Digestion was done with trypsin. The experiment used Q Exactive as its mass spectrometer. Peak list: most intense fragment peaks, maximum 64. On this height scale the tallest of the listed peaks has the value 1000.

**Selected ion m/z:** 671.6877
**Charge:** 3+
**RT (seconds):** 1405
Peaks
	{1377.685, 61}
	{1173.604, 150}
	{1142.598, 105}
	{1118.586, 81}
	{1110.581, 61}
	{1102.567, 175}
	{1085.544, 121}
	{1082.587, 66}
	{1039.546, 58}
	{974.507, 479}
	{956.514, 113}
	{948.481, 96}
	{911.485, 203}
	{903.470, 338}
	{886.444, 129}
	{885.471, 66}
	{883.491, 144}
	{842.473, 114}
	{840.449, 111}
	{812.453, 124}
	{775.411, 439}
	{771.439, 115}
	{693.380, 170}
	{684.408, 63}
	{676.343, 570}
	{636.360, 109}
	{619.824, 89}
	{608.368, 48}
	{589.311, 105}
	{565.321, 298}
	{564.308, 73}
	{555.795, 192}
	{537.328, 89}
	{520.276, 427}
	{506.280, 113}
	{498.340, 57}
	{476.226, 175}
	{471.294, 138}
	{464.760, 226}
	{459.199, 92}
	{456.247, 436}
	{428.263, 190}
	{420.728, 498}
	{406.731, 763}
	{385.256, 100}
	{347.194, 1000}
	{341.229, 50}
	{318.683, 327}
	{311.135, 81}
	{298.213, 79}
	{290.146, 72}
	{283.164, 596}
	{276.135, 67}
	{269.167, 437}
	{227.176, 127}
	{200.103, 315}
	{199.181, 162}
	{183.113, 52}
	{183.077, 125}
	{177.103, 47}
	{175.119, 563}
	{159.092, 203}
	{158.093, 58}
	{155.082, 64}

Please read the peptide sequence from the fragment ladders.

The precursor at m/z 671.6877, charge 3+, has a neutral mass of 2012.041 Da.

y fragments, read from the C-terminus, starting with one water and one proton (19.018):
y1 175.119: +156.101 = R
y2 290.146: +115.027 = D
y3 476.226: +186.080 = W
y4 589.311: +113.085 = L/I
y5 676.343: +87.032 = S
y6 775.411: +99.068 = V
y7 903.470: +128.059 = Q
y8 974.507: +71.037 = A
y9 1102.567: +128.060 = Q
y10 1173.604: +71.037 = A
y12 1377.685: +204.081 = a gap (could be F + G, in either order)
Subtract the last y ion from the whole peptide (MH+): 635.36 = an unresolved gap

Beginning at a proton (1.007), read the b ions from the N-terminus:
b ion 341.229: +340.222 = an unresolved gap
b ion 428.263: +87.034 = S
b ion 565.321: +137.058 = H
b ion 636.360: +71.039 = A
b ion 693.380: +57.020 = G
b ion 840.449: +147.069 = F
b ion 911.485: +71.036 = A
b ion 1039.546: +128.061 = Q
b ion 1110.581: +71.035 = A

Reading, N- to C-terminus: {340.222}SHAGFAQAQVSLWDR (unresolved stretches are given as masses). L is written for L/I.

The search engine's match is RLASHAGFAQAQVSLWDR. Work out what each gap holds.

- RLA: calculated 340.222, observed 340.222
The whole peptide comes to 2012.034 Da, against 2012.041 measured.

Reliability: 99%
Assignments:
158.093 y1-NH3
159.092 imm(W)
175.119 y1
200.103 int(AQ)
276.135 int(AGF)
283.164 b5^2
290.146 y2
318.683 b6^2
341.229 b3
347.194 b7^2
420.728 b8^2
428.263 b4
456.247 b9^2
459.199 y3-NH3
476.226 y3
520.276 b10^2
537.328 a5
555.795 b11^2
565.321 b5
589.311 y4
608.368 a6
619.824 b12^2
636.360 b6
676.343 y5
693.380 b7
775.411 y6
812.453 a8
840.449 b8
883.491 a9
886.444 y7-NH3
903.470 y7
911.485 b9
974.507 y8
1039.546 b10
1082.587 a11
1085.544 y9-NH3
1102.567 y9
1110.581 b11
1173.604 y10
1377.685 y12